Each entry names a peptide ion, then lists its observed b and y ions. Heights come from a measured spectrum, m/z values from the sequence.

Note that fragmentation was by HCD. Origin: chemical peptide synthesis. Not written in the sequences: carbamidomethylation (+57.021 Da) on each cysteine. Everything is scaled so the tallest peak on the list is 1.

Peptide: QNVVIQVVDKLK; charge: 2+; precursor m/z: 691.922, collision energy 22
(1236.7311 0.18) [b11]  (1140.7351 0.29) [y10]  (1123.6470 0.05) [b10]  (1041.6666 0.76) [y9]  (995.5520 0.56) [b9]
(942.5983 0.77) [y8]  (880.5251 0.05) [b8]  (829.5142 0.47) [y7]  (781.4567 0.12) [b7]  (701.4556 0.20) [y6]
(682.3882 0.13) [b6]  (627.8926 0.15) [y11^2+]  (618.8691 0.06) [b11^2+]  (602.3872 0.17) [y5]  (570.8712 0.20) [y10^2+]
(562.3271 0.11) [b10^2+]  (554.3297 0.21) [b5]  (521.3370 0.13) [y9^2+]  (503.3188 0.15) [y4]  (441.2456 0.42) [b4]
(388.2918 1.00) [y3]  (342.1772 0.56) [b3]  (260.1969 0.12) [y2]  (243.1088 0.46) [b2]  (147.1128 0.22) [y1]

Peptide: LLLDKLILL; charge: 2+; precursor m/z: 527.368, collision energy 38
(940.6441 0.01) [y8]  (922.6335 0.02) [b8]  (827.5601 0.06) [y7]  (809.5495 0.22) [b7]  (714.4760 0.06) [y6]
(696.4655 0.74) [b6]  (599.4490 0.04) [y5]  (583.3813 1.00) [b5]  (455.2864 0.12) [b4]  (358.2700 0.01) [y3]
(348.7364 0.01) [b6^2+]  (340.2595 0.19) [b3]  (245.1860 0.29) [y2]  (227.1754 0.83) [b2]  (132.1019 0.30) [y1]

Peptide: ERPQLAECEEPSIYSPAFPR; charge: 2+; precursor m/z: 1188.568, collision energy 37
(1865.8738 0.07) [y16]  (1789.8062 0.06) [b15]  (1752.7898 0.17) [y15]  (1702.7742 0.06) [b14]  (1681.7527 0.13) [y14]
(1552.7101 0.22) [y13]  (1539.7108 0.06) [b13]  (1426.6267 0.07) [b12]  (1392.6794 0.09) [y12]  (1263.6368 0.24) [y11]
(1242.5419 0.52) [b10]  (1134.5942 1.00) [y10]  (1124.0468 0.29) [y19^2+]  (1113.4994 0.25) [b9]  (1045.9962 0.06) [y18^2+]
(1037.5415 0.08) [y9]  (984.4567 0.07) [b8]  (950.5094 0.07) [y8]  (837.4254 0.21) [y7]  (824.4261 0.25) [b7]
(713.8170 0.04) [b12^2+]  (695.3835 0.12) [b6]  (674.3621 0.19) [y6]  (624.3464 0.08) [b5]  (621.7746 0.06) [b10^2+]
(587.3300 0.38) [y5]  (511.2623 0.10) [b4]  (490.2773 0.03) [y4]  (419.2401 0.11) [y3]  (383.2037 0.05) [b3]
(286.1510 0.52) [b2]  (272.1717 0.44) [y2]  (175.1190 0.20) [y1]

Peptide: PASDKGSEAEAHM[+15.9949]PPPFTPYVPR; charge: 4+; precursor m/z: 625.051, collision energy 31
(1327.5583 0.05) [b13]  (1170.6306 0.03) [y10]  (883.3961 0.14) [b17^2+]  (879.4723 0.05) [y7]  (843.3843 0.05) [b9]
(732.4039 0.12) [y6]  (712.8091 0.11) [b14^2+]  (664.2828 0.19) [b13^2+]  (659.3367 0.04) [y11^2+]  (631.3562 1.00) [y5]
(622.9491 0.07) [b18^3+]  (618.9663 0.09) [y16^3+]  (590.7651 0.10) [b12^2+]  (585.8190 0.05) [y10^2+]  (537.2925 0.03) [y9^2+]
(534.3035 0.23) [y4]  (507.8928 0.07) [b15^3+]  (475.5419 0.25) [b14^3+]  (443.1909 0.31) [b13^3+]  (394.1791 0.04) [b12^3+]
(371.2401 0.12) [y3]  (371.1561 0.03) [b4]  (366.7056 0.05) [y6^2+]  (316.1818 0.50) [y5^2+]  (272.1717 0.12) [y2]
(186.1237 0.02) [y3^2+]  (175.1190 0.07) [y1]  (169.0972 0.12) [b2]

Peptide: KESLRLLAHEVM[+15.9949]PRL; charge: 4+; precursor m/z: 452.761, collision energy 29
(911.5673 0.05) [b8]  (760.4022 0.17) [y6]  (638.8723 0.04) [b11^2+]  (631.3596 0.36) [y5]  (597.8368 0.04) [y10^2+]
(589.3380 0.27) [b10^2+]  (560.6469 1.00) [y14^3+]  (541.2948 0.03) [y9^2+]  (532.2912 0.63) [y4]  (524.8167 0.45) [b9^2+]
(517.6327 0.37) [y13^3+]  (484.7527 0.03) [y8^2+]  (475.2624 0.06) [b12^3+]  (456.2873 0.21) [b8^2+]  (426.2506 0.11) [b11^3+]
(393.2278 0.26) [b10^3+]  (385.2558 0.88) [y3]  (380.7047 0.01) [y6^2+]  (350.2136 0.15) [b9^3+]  (316.1834 0.08) [y5^2+]
(307.6847 0.02) [b5^2+]  (288.2030 0.02) [y2]  (266.6492 0.06) [y4^2+]  (258.1448 0.02) [b2]  (193.1315 0.03) [y3^2+]
(132.1019 0.19) [y1]

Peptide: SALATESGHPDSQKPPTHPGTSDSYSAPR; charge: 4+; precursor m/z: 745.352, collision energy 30
(1137.5171 0.46) [y11]  (1063.0009 0.45) [y20^2+]  (983.4429 0.09) [y9]  (940.7776 0.23) [y27^3+]  (935.4301 0.11) [b28^3+]
(921.4424 0.09) [b18^2+]  (903.0829 1.00) [y26^3+]  (903.0792 1.00) [b27^3+]  (879.4039 0.96) [y25^3+]  (879.4001 0.96) [b26^3+]
(849.4157 0.08) [y16^2+]  (845.7214 0.22) [y24^3+]  (802.7072 0.26) [y23^3+]  (795.3632 0.09) [y7]  (785.3682 0.58) [y15^2+]
(773.6965 0.08) [y22^3+]  (736.8419 0.49) [y14^2+]  (709.0030 0.13) [y20^3+]  (688.3155 0.13) [y13^2+]  (680.3362 0.17) [y6]
(660.3199 0.09) [b7]  (638.3098 0.09) [y18^3+]  (637.7916 0.06) [y12^2+]  (569.2622 0.43) [y11^2+]  (430.2408 0.05) [y4]
(343.1976 0.11) [b4]  (297.1557 0.06) [y5^2+]  (272.1605 0.48) [b3]  (175.1190 0.05) [y1]  (159.0764 0.37) [b2]

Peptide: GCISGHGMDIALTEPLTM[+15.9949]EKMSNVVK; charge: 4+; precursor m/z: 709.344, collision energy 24
(1212.5500 0.03) [b12]  (1099.4659 0.18) [b11]  (1028.4288 0.08) [b10]  (915.3447 0.12) [b9]  (903.9706 0.16) [y16^2+]
(873.1060 0.15) [y24^3+]  (868.4521 0.31) [y15^2+]  (835.4113 0.11) [y23^3+]  (811.9100 0.62) [y14^2+]  (806.4006 0.03) [y22^3+]
(805.4600 0.02) [y7]  (761.3862 0.20) [y13^2+]  (721.8238 0.02) [b14^2+]  (696.8649 1.00) [y12^2+]  (657.3025 0.07) [b13^2+]
(612.2559 0.02) [b6]  (606.7786 0.07) [b12^2+]  (591.7965 0.04) [y10^2+]  (579.3038 0.06) [y15^3+]  (550.2366 0.18) [b11^2+]
(541.6091 0.02) [y14^3+]  (514.7180 0.09) [b10^2+]  (464.9124 0.08) [y12^3+]  (458.1760 0.05) [b9^2+]  (331.1435 0.02) [b3]
(246.1812 0.03) [y2]  (218.0594 0.16) [b2]  (173.1284 0.01) [y3^2+]  (147.1128 0.06) [y1]

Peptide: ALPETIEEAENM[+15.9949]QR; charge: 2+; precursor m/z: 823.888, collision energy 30
(1462.6478 0.08) [y12]  (1365.5951 0.05) [y11]  (1236.5525 0.25) [y10]  (1135.5048 0.18) [y9]  (1022.4208 0.52) [y8]
(893.3782 0.26) [y7]  (788.3696 0.02) [y13^2+]  (764.3356 0.26) [y6]  (731.8276 1.00) [y12^2+]  (693.2985 0.15) [y5]
(625.3555 0.01) [b6]  (564.2559 0.13) [y4]  (512.2715 0.04) [b5]  (450.2129 0.04) [y3]  (411.2238 0.01) [b4]
(303.1775 0.05) [y2]  (282.1812 0.01) [b3]  (185.1284 0.05) [b2]  (175.1190 0.03) [y1]

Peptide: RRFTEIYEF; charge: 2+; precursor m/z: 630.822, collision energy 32
(1104.5360 0.02) [y8]  (1095.5582 0.04) [b8]  (966.5156 0.06) [b7]  (803.4523 0.08) [b6]  (690.3682 0.07) [b5]
(561.3256 0.01) [b4]  (548.2827 1.00) [b8^2+]  (483.7614 0.38) [b7^2+]  (460.2779 0.01) [b3]  (458.1922 0.04) [y3]
(402.2298 0.26) [b6^2+]  (345.6877 0.56) [b5^2+]  (313.2095 0.03) [b2]  (295.1288 0.05) [y2]  (281.1664 0.01) [b4^2+]
(166.0863 0.20) [y1]

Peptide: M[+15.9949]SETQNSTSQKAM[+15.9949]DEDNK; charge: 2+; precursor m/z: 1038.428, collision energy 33
(1483.6329 0.31) [y13]  (1369.5900 0.31) [y12]  (1282.5580 0.27) [y11]  (1181.5103 0.38) [y10]  (966.4197 0.44) [y8]
(964.9105 0.27) [y17^2+]  (921.3945 0.31) [y16^2+]  (856.8732 0.31) [y15^2+]  (838.3247 0.56) [y7]  (806.3494 0.22) [y14^2+]
(794.2985 0.19) [b7]  (707.2665 0.27) [b6]  (620.2522 0.36) [y5]  (505.2253 0.49) [y4]  (465.1650 0.25) [b4]
(376.1827 0.22) [y3]  (364.1173 0.48) [b3]  (261.1557 1.00) [y2]  (235.0747 0.43) [b2]

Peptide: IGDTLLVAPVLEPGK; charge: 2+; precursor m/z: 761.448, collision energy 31
(1135.7085 0.21) [y11]  (1022.6245 0.84) [y10]  (909.5404 1.00) [y9]  (810.4720 0.98) [y8]  (783.4611 0.06) [b8]
(739.4349 0.89) [y7]  (712.4240 0.09) [b7]  (613.3555 0.28) [b6]  (543.3137 0.19) [y5]  (500.2715 0.56) [b5]
(430.2296 0.14) [y4]  (387.1874 0.54) [b4]  (301.1870 0.91) [y3]  (286.1397 0.27) [b3]  (204.1343 0.10) [y2]
(171.1128 0.11) [b2]  (147.1128 0.15) [y1]